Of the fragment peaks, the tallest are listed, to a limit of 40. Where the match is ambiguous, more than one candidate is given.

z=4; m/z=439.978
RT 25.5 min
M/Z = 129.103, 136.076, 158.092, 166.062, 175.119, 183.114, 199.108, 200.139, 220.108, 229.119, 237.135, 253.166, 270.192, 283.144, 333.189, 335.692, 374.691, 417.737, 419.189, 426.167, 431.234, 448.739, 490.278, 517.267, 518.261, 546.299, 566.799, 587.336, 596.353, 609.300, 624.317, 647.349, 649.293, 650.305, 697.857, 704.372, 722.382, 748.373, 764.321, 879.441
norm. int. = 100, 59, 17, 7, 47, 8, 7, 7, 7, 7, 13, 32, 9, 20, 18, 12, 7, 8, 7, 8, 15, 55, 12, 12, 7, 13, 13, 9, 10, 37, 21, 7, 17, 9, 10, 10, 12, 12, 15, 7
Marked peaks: 175.119 (y1), 335.692 (y5 2+), 448.739 (y7 2+), 517.267 (y8 2+), 566.799 (y9 2+), 624.317 (y10 2+), 697.857 (y11 2+), 200.139 (b2), 158.092 (y1-NH3), 879.441 (y7-NH3), 183.114 (b2-NH3), 426.167 (YFD internal), 136.076 (imm Y)
What it could be: {"AKYFDVHPENPQRR": 0.99}
PTMs: none; Formula: C78H117N25O22; Theoretical neutral mass: 1755.8805 Da; Matched intensity: 39%; Protein match: L-threonylcarbamoyladenylate synthase (OGH68_02020, A0ABY6I083); Protein positions: 2-15; Organism: Streptomyces peucetius
Probable second peptide in the scan: RIFETGR [z=2] - 270.192 (b2), 333.189 (y3), 609.300 (y5), 647.349 (b5), 704.372 (b6), 722.382 (y6)

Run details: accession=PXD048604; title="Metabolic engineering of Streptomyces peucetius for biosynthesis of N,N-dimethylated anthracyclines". The material is from Streptomyces peucetius subsp. caesius. enzyme=trypsin. Precursors were fragmented using HCD; instrument: Q Exactive HF.